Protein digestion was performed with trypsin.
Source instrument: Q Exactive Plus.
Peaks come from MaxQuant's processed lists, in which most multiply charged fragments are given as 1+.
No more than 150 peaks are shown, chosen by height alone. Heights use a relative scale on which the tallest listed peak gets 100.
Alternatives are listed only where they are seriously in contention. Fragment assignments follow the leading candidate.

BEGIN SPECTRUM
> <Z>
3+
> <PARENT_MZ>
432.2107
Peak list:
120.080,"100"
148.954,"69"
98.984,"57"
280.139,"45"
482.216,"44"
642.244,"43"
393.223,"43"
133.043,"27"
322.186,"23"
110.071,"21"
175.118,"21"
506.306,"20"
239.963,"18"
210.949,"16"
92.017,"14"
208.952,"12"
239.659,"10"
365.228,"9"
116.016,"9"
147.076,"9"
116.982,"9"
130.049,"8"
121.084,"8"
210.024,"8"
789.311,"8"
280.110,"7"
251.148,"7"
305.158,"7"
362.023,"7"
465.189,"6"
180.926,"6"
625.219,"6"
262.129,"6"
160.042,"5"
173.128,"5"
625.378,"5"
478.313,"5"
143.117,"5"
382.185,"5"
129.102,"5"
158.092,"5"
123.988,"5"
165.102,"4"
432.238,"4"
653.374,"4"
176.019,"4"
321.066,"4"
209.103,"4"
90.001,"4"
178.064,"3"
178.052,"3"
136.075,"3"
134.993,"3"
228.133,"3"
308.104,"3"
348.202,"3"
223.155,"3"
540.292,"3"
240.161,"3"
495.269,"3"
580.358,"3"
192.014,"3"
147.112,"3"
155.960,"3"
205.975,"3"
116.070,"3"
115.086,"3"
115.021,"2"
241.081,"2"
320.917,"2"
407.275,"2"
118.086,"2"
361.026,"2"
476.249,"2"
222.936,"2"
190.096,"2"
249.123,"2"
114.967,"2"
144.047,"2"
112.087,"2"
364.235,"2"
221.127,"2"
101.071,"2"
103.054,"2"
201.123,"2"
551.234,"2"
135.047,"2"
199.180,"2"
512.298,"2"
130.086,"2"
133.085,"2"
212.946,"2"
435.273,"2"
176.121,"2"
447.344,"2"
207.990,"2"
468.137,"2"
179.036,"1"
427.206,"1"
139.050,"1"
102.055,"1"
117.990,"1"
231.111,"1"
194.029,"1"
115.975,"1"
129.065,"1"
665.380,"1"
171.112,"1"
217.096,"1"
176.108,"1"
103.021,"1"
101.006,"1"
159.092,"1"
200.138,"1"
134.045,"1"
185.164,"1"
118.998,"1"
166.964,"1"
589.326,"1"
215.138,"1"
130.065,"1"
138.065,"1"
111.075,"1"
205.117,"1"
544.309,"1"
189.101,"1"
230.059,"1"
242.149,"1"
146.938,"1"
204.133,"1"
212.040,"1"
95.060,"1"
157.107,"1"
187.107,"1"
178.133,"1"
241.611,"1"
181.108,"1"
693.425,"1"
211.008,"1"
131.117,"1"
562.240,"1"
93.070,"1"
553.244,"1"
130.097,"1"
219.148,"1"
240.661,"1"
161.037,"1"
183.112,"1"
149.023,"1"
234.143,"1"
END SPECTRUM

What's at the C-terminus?
Arginine [R].

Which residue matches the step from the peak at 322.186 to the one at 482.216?
Between the peaks lies a gap of 160.030, matching cysteine (C) with carbamidomethylation, for which the residue mass is 160.031.

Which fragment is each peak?
imm. H = 110.07; imm. H isotope = 111.08; imm. R-NH3 = 112.09; a2 = 115.09; imm. F = 120.08; imm. F isotope = 121.08; imm. C(cam) = 133.04; imm. C(cam) isotope = 134.05; y1-H2O = 157.11; y1-NH3 = 158.09; y1 = 175.12; y1 isotope = 176.12; int. AH-CO = 181.11; int. AH = 209.10; int. HL-CO = 223.16; y3++ = 241.61; int. HL = 251.15; b3-H2O = 262.13; int. FC[Carbamidomethyl]-CO = 280.11; b3 = 280.14; y2-NH3 = 305.16; int. FC[Carbamidomethyl] = 308.10; int. C[Carbamidomethyl]C[Carbamidomethyl] = 321.07; y2 = 322.19; int. HLI = 364.24; a4 = 365.23; b4 = 393.22; y3-NH3 = 465.19; int. FC[Carbamidomethyl]C[Carbamidomethyl] = 468.14; a5 = 478.31; y3 = 482.22; b5 = 506.31; y4-NH3 = 625.22; a6 = 625.38; y4 = 642.24; b6 = 653.37; y5 = 789.31

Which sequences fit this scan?
1. AAHLIFC[Carbamidomethyl]C[Carbamidomethyl]FR | very strong

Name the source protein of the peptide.
Secreted Ly-6/uPAR-related protein 1 (SLURP1, P55000), residues 87 to 96.

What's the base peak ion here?
The peak at m/z 120.080 is assigned to imm. F, which represents the immonium ion of phenylalanine.